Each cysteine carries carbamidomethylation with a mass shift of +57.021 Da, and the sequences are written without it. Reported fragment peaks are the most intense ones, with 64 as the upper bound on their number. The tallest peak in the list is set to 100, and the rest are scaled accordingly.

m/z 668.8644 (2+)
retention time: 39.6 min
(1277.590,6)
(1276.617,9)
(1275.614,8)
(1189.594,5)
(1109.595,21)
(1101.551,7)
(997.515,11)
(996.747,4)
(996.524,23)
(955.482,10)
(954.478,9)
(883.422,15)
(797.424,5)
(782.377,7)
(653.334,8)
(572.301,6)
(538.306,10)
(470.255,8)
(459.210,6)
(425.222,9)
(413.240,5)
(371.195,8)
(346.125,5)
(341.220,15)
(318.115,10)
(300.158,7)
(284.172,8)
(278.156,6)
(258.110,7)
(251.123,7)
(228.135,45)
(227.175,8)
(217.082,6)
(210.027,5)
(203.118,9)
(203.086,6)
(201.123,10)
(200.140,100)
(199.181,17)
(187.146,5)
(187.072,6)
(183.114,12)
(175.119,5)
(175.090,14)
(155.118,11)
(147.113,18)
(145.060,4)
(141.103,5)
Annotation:
  147.113 y1
  278.156 y2
  425.222 y3
  538.306 y4
  653.334 y5
  782.377 y6
  883.422 y7
  1109.595 y9
  228.135 b2
  341.220 b3
  200.140 a2
  199.181 IL-CO internal
  227.175 IL internal
  346.125 TED internal
  459.210 LTED internal
Suggested sequence: NILLTEDLFMK
ID confidence: 0.99
Mods: none
Molecular formula: C61H101N13O18S
Monoisotopic mass: 1335.7108 Da
Matched intensity: 53%
Cleavages seen: 9 of 10
Order taken from the database: N1-I2
Likely co-fragmented peptide: MADALLLSSFGGEQLWHK, charge 3, m/z 668.34; its peaks: b2 203.086, y2 284.172, b3 318.115, y3 470.255, y8 954.478, y9 1101.551, y11 1275.614

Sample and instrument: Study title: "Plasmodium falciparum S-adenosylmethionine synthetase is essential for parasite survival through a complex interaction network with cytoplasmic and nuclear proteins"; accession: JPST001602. Protease for the digest: trypsin. Tandem mass spectra were obtained by HCD.